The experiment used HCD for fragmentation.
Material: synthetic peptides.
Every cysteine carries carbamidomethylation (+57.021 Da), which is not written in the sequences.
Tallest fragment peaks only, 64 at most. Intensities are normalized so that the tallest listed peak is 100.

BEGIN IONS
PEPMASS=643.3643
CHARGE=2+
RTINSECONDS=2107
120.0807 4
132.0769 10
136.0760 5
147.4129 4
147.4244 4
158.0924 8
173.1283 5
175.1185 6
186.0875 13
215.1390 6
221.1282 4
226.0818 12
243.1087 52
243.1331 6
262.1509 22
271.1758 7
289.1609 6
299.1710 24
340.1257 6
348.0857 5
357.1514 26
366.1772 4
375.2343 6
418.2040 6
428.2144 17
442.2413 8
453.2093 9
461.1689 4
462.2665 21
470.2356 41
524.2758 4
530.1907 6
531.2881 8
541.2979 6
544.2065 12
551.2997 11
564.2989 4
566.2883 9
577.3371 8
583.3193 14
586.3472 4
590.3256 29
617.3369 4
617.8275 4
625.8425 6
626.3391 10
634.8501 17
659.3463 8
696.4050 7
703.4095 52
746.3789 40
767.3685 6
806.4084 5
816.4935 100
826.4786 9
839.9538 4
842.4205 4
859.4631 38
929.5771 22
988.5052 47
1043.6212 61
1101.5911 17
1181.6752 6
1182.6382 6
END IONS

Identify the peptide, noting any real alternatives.
NQNIILQSISR 0.99

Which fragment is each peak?
m/z 158.0924: y1-NH3
m/z 175.1185: y1
m/z 226.0818: b2-NH3
m/z 243.1087: b2
m/z 262.1509: y2
m/z 340.1257: b3-NH3
m/z 357.1514: b3
m/z 375.2343: y3
m/z 442.2413: a4
m/z 453.2093: b4-NH3
m/z 462.2665: y4
m/z 470.2356: b4
m/z 566.2883: b5-NH3
m/z 577.3371: y10-H2O 2+
m/z 583.3193: b5
m/z 586.3472: y10 2+
m/z 590.3256: y5
m/z 634.8501: p-NH3 2+
m/z 696.4050: b6
m/z 703.4095: y6
m/z 816.4935: y7
m/z 929.5771: y8
m/z 1043.6212: y9

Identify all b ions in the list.
b2, b3, b4, b5 and b6.